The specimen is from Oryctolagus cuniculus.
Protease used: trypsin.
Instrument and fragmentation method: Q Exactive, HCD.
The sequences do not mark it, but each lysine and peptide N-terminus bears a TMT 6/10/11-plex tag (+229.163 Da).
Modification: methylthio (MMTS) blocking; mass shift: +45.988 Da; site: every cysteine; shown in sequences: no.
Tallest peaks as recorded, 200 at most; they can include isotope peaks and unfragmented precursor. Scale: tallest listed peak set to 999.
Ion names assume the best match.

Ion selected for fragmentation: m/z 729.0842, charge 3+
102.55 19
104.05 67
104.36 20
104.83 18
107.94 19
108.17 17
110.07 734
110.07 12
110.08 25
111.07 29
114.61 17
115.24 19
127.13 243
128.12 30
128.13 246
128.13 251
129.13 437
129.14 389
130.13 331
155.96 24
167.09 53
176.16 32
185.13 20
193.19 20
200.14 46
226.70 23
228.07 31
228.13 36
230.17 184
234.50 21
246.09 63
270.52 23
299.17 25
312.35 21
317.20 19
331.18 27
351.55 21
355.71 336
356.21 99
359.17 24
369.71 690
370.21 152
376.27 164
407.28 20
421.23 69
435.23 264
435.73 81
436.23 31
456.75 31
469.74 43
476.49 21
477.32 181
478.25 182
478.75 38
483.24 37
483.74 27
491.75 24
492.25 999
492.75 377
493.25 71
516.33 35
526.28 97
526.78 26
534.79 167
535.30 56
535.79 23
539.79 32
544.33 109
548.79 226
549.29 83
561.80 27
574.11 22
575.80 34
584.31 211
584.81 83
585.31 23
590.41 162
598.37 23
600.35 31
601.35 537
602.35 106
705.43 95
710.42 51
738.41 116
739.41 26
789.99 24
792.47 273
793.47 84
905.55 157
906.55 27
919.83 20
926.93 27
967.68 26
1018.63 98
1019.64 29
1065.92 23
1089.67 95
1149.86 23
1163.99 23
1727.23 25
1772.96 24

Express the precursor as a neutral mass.
With 1.00728 as the proton mass, (m/z − 1.00728) × 3 = 2184.231 Da.

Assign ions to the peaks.
376.27 y1 +K
477.32 y2 +T
590.41 y3 +L
705.43 y4 +D
792.47 y5 +S
905.55 y6 +L
1018.63 y7 +L
1089.67 y8 +A
317.20 b1 +S
544.33 b4 +GGL
601.35 b5 +G
738.41 b6 +H
369.71 b6++
435.23 b7++ +M
492.25 b8++ +N
548.79 b9++ +I
584.31 b10++ +A
483.24 b8-H2O++
539.79 b9-H2O++
575.80 b10-NH3++
516.33 a4
710.42 a6
185.13 internal IA
200.14 internal NI-CO
228.13 internal NI
246.09 internal MN
299.17 internal NIA
359.17 internal MNI
104.05 imm(M)
110.07 imm(H)
230.17 cleaved tag
127.13 tag reporter
128.12 tag reporter
128.13 tag reporter
128.13 tag reporter
129.13 tag reporter
129.14 tag reporter
130.13 tag reporter
111.07 imm(H) isotope
370.21 b6++ isotope
435.73 b7++ isotope
436.23 b7++ 2nd isotope
483.74 b8-H2O++ isotope
492.75 b8++ isotope
493.25 b8++ 2nd isotope
549.29 b9++ isotope
584.81 b10++ isotope
585.31 b10++ 2nd isotope
602.35 b5 isotope
739.41 b6 isotope
793.47 y5 isotope
906.55 y6 isotope
1019.64 y7 isotope

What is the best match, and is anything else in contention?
{"SGGLGHMNIALLSDLTK": 0.99}

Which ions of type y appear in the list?
y1, y2, y3, y4, y5, y6, y7 and y8.

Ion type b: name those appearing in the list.
b1, b4, b5, b6, b7, b8, b9 and b10.